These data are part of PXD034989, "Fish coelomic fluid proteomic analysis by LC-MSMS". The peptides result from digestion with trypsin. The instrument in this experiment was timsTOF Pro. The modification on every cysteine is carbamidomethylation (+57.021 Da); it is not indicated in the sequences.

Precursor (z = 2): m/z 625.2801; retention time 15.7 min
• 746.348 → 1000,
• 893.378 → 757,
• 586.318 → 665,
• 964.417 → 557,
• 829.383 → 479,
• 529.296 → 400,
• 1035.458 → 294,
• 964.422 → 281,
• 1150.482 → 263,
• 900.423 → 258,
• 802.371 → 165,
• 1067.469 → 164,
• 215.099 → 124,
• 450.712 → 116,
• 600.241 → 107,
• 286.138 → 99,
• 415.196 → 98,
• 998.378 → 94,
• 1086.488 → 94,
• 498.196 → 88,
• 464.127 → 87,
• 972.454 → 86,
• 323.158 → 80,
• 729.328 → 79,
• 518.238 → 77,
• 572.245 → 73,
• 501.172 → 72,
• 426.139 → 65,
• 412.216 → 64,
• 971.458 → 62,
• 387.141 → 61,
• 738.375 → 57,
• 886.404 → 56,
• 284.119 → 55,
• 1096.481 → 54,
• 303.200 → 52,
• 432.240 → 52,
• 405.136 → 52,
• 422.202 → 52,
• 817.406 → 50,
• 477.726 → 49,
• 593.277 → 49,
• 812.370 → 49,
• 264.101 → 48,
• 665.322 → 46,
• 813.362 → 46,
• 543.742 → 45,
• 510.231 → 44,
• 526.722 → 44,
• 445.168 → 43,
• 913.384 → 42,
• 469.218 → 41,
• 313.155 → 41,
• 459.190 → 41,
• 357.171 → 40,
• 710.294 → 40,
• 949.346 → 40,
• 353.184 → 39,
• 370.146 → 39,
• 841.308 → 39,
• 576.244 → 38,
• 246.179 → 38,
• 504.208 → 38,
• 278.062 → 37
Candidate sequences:
1. VDAAM[Oxidation]CGPEGVK (confidence 99%)
PTMs: oxidation on M5 | Formula: C50H84N14O19S2 | Calculated mass: 1248.5479 Da | Mass error: -1.8 ppm | Intensity explained: 63% | Bond coverage: 10 of 11 | Order not fixed by the main ion series: V11-K12
Explained peaks: 246.18 = y2 | 303.20 = y3 | 432.24 = y4 | 529.30 = y5 | 586.32 = y6 | 746.35 = y7 | 893.38 = y8 | 964.42 = y9 | 1035.46 = y10 | 518.24 = y10++ | 1150.48 = y11 | 215.10 = b2 | 286.14 = b3 | 357.17 = b4 | 504.21 = b5 | 729.33 = y7-NH3 | 829.38 = y8-CH4SO | 900.42 = y9-CH4SO | 971.46 = y10-CH4SO | 1086.49 = y11-CH4SO | 600.24 = b6-CH4SO | 593.28 = parent-CH4SO++